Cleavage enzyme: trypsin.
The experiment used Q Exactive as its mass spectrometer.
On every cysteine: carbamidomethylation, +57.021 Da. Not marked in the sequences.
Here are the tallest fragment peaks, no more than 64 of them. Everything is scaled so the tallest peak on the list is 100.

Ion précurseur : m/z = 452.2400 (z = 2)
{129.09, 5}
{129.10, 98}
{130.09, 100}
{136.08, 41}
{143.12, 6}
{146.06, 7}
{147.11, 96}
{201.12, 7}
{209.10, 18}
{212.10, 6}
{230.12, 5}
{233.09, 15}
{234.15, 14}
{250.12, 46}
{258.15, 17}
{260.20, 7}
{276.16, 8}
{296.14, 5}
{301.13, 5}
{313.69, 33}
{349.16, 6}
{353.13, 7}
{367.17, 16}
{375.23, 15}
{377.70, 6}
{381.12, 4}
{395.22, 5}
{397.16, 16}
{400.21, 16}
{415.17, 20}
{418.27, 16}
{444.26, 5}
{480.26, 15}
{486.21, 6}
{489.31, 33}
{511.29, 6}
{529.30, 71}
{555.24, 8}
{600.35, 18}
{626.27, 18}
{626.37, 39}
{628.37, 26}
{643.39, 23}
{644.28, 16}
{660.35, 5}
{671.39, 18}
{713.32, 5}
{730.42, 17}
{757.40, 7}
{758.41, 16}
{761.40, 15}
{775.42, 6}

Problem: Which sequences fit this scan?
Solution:
* NYHASAIK [almost certain]

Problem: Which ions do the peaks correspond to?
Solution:
147.11: y1
260.20: y2
418.27: y4
489.31: y5
626.37: y6
313.69: y6(2+)
395.22: y7(2+)
415.17: b3
486.21: b4
644.28: b6
129.10: y1-H2O
130.09: y1-NH3
201.12: y4-NH3(2+)
397.16: b3-H2O
555.24: b5-H2O
626.27: b6-H2O
250.12: a2
209.10: int HA
212.10: int ASA-H2O
230.12: int ASA
296.14: int HAS
301.13: int YH
367.17: int HASA
136.08: imm Y